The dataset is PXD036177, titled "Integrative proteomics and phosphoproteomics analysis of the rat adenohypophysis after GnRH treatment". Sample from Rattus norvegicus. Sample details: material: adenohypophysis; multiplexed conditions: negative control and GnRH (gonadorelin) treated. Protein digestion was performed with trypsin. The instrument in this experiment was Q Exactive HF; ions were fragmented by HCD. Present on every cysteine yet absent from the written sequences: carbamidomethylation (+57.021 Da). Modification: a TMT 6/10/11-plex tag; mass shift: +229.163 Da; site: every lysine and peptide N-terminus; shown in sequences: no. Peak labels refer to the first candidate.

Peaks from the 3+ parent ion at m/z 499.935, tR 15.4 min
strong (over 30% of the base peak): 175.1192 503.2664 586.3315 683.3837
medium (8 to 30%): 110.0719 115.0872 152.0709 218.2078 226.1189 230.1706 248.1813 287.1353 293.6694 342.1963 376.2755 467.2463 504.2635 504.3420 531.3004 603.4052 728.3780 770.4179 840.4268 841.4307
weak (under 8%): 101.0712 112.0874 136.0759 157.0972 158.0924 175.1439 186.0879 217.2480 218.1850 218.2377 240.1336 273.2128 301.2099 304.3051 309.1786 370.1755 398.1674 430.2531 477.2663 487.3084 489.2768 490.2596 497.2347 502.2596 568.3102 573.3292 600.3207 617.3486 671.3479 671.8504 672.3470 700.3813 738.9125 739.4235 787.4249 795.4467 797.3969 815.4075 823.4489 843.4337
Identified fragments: 101.0712 immonium Q; 112.0874 immonium R-NH3; 158.0924 y1-NH3; 175.1192 y1; 226.1189 internal PQ; 230.1706 cleaved tag; 273.2128 a1; 293.6694 y5²⁺; 301.2099 b1; 342.1963 y6²⁺; 489.2768 y4; 503.2664 b3; 586.3315 y5; 600.3207 b4; 683.3837 y6; 700.3813 a5; 728.3780 b5; 770.4179 y7; 797.3969 b6-H2O; 815.4075 b6
Possible sequences:
* ASDPQSPPQVSR (0.99)
Calculated mass: 1496.7786 Da
Share of listed intensity explained: 53%
Cleavages seen: 8 of 11
Organism: Rattus norvegicus
Neutral mass: 1496.783 Da
Residues the ladder does not order: S2-D3, Q9-S11